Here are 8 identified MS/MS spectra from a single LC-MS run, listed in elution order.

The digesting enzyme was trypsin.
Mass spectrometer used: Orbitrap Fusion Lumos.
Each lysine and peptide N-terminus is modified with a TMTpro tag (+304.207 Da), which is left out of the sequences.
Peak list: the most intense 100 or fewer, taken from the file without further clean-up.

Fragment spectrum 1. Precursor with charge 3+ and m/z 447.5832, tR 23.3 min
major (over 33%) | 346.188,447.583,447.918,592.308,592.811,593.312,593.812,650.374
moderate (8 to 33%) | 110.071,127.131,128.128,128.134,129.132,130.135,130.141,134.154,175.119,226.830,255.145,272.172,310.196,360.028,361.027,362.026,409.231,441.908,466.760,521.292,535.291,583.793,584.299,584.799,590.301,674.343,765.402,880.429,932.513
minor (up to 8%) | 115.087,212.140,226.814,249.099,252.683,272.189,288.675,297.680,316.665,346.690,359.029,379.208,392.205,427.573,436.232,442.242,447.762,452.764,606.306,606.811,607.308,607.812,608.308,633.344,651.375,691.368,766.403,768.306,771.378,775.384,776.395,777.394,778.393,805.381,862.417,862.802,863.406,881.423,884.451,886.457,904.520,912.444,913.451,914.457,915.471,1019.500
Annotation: 175.12 = y1 +R, 272.17 = y2 +P, 409.23 = y3 +H, 650.37 = y5 +LQ, 765.40 = y6 +D, 880.43 = y7 +D, 288.68 = b2++ +RD, 691.37 = b3 +D, 346.19 = b3++, 932.51 = b5 +LQ, 466.76 = b5++, 535.29 = b6++ +H, 255.15 = y2-NH3, 392.21 = y3-NH3, 633.34 = y5-NH3, 862.42 = y7-H2O, 863.41 = y7-NH3, 674.34 = b3-NH3, 904.52 = a5, 441.91 = precursor-NH3+++, 447.58 = precursor+++, 379.21 = LQH internal, 110.07 = immonium H, 127.13 = tag reporter, 128.13 = tag reporter, 128.13 = tag reporter, 129.13 = tag reporter, 130.14 = tag reporter, 130.14 = tag reporter, 134.15 = tag reporter, 346.69 = b3++ 13C, 442.24 = precursor-NH3+++ 13C, 447.92 = precursor+++ 13C, 651.38 = y5 13C, 766.40 = y6 13C
Suggested sequence: RDDLQHPR (confidence 99%)
Precursor error: -0.3 ppm
Residues whose order the peaks leave open: L4-Q5

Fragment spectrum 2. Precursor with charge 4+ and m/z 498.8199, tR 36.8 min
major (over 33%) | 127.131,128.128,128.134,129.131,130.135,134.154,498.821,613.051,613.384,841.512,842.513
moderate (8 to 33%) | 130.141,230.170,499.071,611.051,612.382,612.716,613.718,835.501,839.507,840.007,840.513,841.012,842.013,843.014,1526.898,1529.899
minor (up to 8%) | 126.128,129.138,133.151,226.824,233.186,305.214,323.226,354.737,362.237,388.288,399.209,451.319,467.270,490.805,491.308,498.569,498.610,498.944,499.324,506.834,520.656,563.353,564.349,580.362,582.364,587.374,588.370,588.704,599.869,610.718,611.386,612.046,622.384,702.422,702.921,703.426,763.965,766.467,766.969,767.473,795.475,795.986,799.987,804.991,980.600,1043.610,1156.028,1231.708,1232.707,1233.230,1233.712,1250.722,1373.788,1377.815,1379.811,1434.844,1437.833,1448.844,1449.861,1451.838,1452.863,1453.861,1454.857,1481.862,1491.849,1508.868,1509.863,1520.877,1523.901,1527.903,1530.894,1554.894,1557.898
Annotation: 451.32 = y1 +K, 580.36 = y2 +E, 506.83 = y3++ +K, 564.35 = y4++ +D, 599.87 = y5++ +A, 362.24 = b1 +G, 980.60 = b4 +KAD, 490.81 = b4++, 498.82 = precursor++++, 305.21 = whole tag, 126.13 = tag reporter, 127.13 = tag reporter, 128.13 = tag reporter, 128.13 = tag reporter, 129.13 = tag reporter, 129.14 = tag reporter, 130.14 = tag reporter, 130.14 = tag reporter, 133.15 = tag reporter, 134.15 = tag reporter, 491.31 = b4++ 13C, 499.07 = precursor++++ 13C, 499.32 = precursor++++ 13C2
Suggested sequence: GKADKEK (confidence 90%)
Precursor error: -0.8 ppm
Residues whose order the peaks leave open: none

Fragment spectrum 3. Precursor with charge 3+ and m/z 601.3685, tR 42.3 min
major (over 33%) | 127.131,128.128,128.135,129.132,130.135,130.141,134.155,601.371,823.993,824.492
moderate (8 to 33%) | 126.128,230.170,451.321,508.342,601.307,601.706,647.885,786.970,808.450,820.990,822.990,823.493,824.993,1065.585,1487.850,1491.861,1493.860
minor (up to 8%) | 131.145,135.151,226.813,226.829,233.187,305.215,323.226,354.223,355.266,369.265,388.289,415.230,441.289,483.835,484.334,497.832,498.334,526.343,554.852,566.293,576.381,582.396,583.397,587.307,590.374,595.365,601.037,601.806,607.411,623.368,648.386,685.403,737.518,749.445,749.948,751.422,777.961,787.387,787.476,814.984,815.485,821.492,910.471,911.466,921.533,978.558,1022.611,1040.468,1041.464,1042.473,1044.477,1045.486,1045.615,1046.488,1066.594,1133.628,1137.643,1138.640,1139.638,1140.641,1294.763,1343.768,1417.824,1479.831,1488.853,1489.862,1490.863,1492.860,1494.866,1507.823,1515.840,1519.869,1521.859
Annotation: 451.32 = y1 +K, 508.34 = y2 +G, 623.37 = y3 +D, 751.42 = y5 +GA, 808.45 = y6 +G, 921.53 = y7 +I, 978.56 = y8 +G, 1065.59 = y9 +S, 737.52 = b1 +K, 369.27 = b1++, 441.29 = b3++ +SG, 497.83 = b4++ +I, 526.34 = b5++ +G, 554.85 = b6++ +G, 590.37 = b7++ +A, 1294.76 = b8 +D, 647.89 = b8++, 595.37 = precursor-H2O+++, 601.37 = precursor+++, 305.22 = whole tag, 126.13 = tag reporter, 127.13 = tag reporter, 128.13 = tag reporter, 128.14 = tag reporter, 129.13 = tag reporter, 130.14 = tag reporter, 130.14 = tag reporter, 131.15 = tag reporter, 134.16 = tag reporter, 135.15 = tag reporter, 498.33 = b4++ 13C, 601.71 = precursor+++ 13C, 648.39 = b8++ 13C, 1066.59 = y9 13C
Suggested sequence: KSGIGGADGK (confidence 99%)
Precursor error: -2.4 ppm
Residues whose order the peaks leave open: none

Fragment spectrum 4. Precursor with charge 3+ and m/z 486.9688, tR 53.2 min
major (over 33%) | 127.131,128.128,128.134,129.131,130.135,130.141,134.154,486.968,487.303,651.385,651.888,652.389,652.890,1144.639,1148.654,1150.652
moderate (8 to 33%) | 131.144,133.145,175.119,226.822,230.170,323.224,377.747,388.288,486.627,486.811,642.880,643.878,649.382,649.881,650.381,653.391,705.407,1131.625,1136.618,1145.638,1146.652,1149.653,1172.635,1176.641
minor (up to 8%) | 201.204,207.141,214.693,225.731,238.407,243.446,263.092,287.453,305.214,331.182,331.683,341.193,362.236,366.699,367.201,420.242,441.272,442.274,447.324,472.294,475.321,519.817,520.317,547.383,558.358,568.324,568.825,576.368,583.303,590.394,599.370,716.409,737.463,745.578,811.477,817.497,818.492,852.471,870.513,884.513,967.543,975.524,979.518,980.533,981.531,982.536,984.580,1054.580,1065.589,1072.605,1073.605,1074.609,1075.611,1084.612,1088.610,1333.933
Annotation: 175.12 = y1 +R, 377.75 = y3++ +FK, 442.27 = y4++ +E, 984.58 = y5 +T, 362.24 = b1 +G, 475.32 = b2 +L, 576.37 = b3 +T, 705.41 = b4 +E, 852.47 = b5 +F, 590.39 = y2-NH3, 737.46 = y3-NH3, 967.54 = y5-NH3, 558.36 = b3-H2O, 447.32 = a2, 486.97 = precursor+++, 305.21 = whole tag, 127.13 = tag reporter, 128.13 = tag reporter, 128.13 = tag reporter, 129.13 = tag reporter, 130.14 = tag reporter, 130.14 = tag reporter, 131.14 = tag reporter, 133.15 = tag reporter, 134.15 = tag reporter, 487.30 = precursor+++ 13C
Suggested sequence: GLTEFKR (confidence 90%)
Precursor error: -0.4 ppm
Residues whose order the peaks leave open: none

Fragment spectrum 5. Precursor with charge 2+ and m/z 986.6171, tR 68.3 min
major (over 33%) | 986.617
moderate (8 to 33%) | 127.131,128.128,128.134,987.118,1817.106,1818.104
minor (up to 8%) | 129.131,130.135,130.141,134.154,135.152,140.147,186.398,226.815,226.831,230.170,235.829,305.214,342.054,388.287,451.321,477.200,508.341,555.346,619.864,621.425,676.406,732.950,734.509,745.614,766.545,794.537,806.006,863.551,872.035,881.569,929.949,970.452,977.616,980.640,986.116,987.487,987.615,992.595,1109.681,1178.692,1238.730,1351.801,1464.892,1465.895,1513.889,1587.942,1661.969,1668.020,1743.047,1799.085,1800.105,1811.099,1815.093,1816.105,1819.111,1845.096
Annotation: 451.32 = y1 +K, 508.34 = y2 +G, 621.43 = y3 +L, 734.51 = y4 +I, 863.55 = y5 +E, 992.60 = y6 +E, 1178.69 = y8 +SV, 806.01 = y9++ +K, 794.54 = b2 +GK, 881.57 = b3 +S, 980.64 = b4 +V, 1109.68 = b5 +E, 555.35 = b5++, 1238.73 = b6 +E, 619.86 = b6++, 1351.80 = b7 +I, 676.41 = b7++, 1464.89 = b8 +L, 732.95 = b8++, 766.55 = a2, 977.62 = precursor-H2O++, 986.62 = precursor++, 305.21 = whole tag, 127.13 = tag reporter, 128.13 = tag reporter, 128.13 = tag reporter, 129.13 = tag reporter, 130.14 = tag reporter, 130.14 = tag reporter, 134.15 = tag reporter, 135.15 = tag reporter, 987.12 = precursor++ 13C, 987.62 = precursor++ 13C2, 1465.90 = b8 13C
Suggested sequence: GKSVEEILGK (confidence 99%)
Precursor error: +0.5 ppm
Residues whose order the peaks leave open: none

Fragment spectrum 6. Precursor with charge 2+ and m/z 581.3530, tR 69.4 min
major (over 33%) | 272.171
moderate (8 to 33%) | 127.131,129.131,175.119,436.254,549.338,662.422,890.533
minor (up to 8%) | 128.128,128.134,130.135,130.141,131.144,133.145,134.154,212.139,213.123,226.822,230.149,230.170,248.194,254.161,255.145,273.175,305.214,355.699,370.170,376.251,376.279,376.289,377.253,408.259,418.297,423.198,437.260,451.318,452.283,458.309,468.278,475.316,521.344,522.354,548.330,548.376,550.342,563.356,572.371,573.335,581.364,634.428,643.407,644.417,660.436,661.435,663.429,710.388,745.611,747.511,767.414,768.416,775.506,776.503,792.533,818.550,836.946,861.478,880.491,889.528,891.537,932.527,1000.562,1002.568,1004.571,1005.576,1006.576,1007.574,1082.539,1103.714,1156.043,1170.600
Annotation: 175.12 = y1 +R, 272.17 = y2 +P, 436.25 = b1 +M, 549.34 = b2 +I, 662.42 = b3 +I, 775.51 = b4 +I, 890.53 = b5 +D, 254.16 = y2-H2O, 255.15 = y2-NH3, 370.17 = y3-NH3, 408.26 = a1, 521.34 = a2, 634.43 = a3, 747.51 = a4, 305.21 = whole tag, 127.13 = tag reporter, 128.13 = tag reporter, 128.13 = tag reporter, 129.13 = tag reporter, 130.14 = tag reporter, 130.14 = tag reporter, 131.14 = tag reporter, 133.15 = tag reporter, 134.15 = tag reporter, 273.18 = y2 13C, 437.26 = b1 13C, 550.34 = b2 13C, 663.43 = b3 13C, 776.50 = b4 13C, 891.54 = b5 13C
Suggested sequence: MIIIDPR (confidence 98%)
Precursor error: +0.2 ppm
Residues whose order the peaks leave open: none

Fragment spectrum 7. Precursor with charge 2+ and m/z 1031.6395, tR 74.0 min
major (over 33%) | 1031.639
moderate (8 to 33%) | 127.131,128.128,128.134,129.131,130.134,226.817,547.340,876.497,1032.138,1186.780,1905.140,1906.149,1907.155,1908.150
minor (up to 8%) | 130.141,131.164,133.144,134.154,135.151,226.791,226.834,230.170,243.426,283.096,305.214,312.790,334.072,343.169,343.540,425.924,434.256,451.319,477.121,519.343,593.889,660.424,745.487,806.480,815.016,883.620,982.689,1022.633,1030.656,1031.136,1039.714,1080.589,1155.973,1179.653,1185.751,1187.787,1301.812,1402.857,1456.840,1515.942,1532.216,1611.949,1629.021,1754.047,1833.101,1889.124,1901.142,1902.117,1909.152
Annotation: 451.32 = y1 +K, 883.62 = y2 +K, 982.69 = y3 +V, 1039.71 = y4 +G, 1186.78 = y5 +F, 593.89 = y5++, 1301.81 = y6 +D, 1402.86 = y7 +T, 1515.94 = y8 +I, 1629.02 = y9 +L, 815.02 = y9++, 434.26 = b1 +E, 547.34 = b2 +L, 660.42 = b3 +I, 876.50 = b5 +TD, 1080.59 = b7 +FG, 1179.65 = b8 +V, 1611.95 = b9 +K, 806.48 = b9++, 519.34 = a2, 1022.63 = precursor-H2O++, 1031.64 = precursor++, 305.21 = whole tag, 127.13 = tag reporter, 128.13 = tag reporter, 128.13 = tag reporter, 129.13 = tag reporter, 130.13 = tag reporter, 130.14 = tag reporter, 133.14 = tag reporter, 134.15 = tag reporter, 135.15 = tag reporter, 1032.14 = precursor++ 13C, 1187.79 = y5 13C
Suggested sequence: ELITDFGVKK (confidence 99%)
Precursor error: -0.5 ppm
Residues whose order the peaks leave open: none

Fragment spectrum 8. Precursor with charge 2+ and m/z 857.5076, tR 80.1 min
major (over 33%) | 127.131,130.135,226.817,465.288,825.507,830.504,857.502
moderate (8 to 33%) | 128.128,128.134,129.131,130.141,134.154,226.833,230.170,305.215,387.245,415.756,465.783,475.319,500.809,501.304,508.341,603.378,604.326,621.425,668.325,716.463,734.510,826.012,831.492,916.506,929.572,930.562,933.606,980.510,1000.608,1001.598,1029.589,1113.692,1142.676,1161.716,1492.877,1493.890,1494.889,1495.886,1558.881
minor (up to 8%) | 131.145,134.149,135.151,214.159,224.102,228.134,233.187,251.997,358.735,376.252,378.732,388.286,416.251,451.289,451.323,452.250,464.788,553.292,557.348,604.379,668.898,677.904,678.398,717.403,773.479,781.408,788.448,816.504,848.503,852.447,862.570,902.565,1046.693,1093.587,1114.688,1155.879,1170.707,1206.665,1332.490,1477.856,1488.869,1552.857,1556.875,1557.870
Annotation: 451.32 = y1 +K, 508.34 = y2 +G, 621.43 = y3 +L, 734.51 = y4 +L, 862.57 = y5 +Q, 933.61 = y6 +A, 1046.69 = y7 +I, 1161.72 = y8 +D, 452.25 = b1 +M[Oxidation], 553.29 = b2 +T, 668.33 = b3 +D, 781.41 = b4 +I, 852.45 = b5 +A, 980.51 = b6 +Q, 1093.59 = b7 +L, 1206.67 = b8 +L, 604.33 = b3-CH4SO, 788.45 = b5-CH4SO, 916.51 = b6-CH4SO, 1029.59 = b7-CH4SO, 1142.68 = b8-CH4SO, 825.51 = precursor-CH4SO++, 848.50 = precursor-H2O++, 857.50 = precursor++, 305.22 = whole tag, 127.13 = tag reporter, 128.13 = tag reporter, 128.13 = tag reporter, 129.13 = tag reporter, 130.14 = tag reporter, 130.14 = tag reporter, 131.15 = tag reporter, 134.15 = tag reporter, 134.15 = tag reporter, 135.15 = tag reporter, 826.01 = precursor-CH4SO++ 13C
Suggested sequence: M[Oxidation]TDIAQLLGK (confidence 99%)
Precursor error: +0.9 ppm
Residues whose order the peaks leave open: none